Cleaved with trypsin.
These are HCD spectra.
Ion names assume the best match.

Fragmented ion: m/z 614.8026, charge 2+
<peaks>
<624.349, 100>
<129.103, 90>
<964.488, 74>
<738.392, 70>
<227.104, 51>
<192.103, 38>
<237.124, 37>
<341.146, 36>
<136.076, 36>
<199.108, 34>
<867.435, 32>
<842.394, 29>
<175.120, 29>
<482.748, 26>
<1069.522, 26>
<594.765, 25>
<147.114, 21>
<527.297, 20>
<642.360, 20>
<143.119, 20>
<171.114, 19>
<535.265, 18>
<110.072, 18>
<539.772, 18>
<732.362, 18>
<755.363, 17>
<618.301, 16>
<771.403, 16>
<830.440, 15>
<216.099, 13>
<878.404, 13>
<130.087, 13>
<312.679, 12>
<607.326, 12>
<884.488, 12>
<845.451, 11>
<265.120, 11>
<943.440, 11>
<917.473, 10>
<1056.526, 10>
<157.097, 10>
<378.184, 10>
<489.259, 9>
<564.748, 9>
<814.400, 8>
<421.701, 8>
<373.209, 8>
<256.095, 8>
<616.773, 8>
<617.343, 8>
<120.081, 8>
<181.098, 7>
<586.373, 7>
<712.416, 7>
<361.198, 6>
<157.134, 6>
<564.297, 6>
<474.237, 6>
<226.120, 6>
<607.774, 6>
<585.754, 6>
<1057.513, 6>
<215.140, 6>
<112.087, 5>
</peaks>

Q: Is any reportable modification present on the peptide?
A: None.

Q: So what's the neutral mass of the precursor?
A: That works out to 1227.591 Da: (m/z − 1.00728) × 2.

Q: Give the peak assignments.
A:
y1 +R 175.12
y5 527.30
y6 +P 624.35
y6(2+) 312.68
y7 +N 738.39
y8 +E 867.44
y9 +P 964.49
y9(2+) 482.75
b2 +YT 265.12
y6-NH3 607.33
y9-NH3(2+) 474.24
a2 237.12
PEN internal 341.15
imm R-NH3 112.09
imm Y 136.08

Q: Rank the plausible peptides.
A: YTPENPPTGPR [99%]
Another precursor seems to contribute: GVGGLSHEQWR (2+), giving b2 157.10, y2 361.20, y3 489.26, y4 618.30, y5 755.36, y6 842.39, y9 1069.52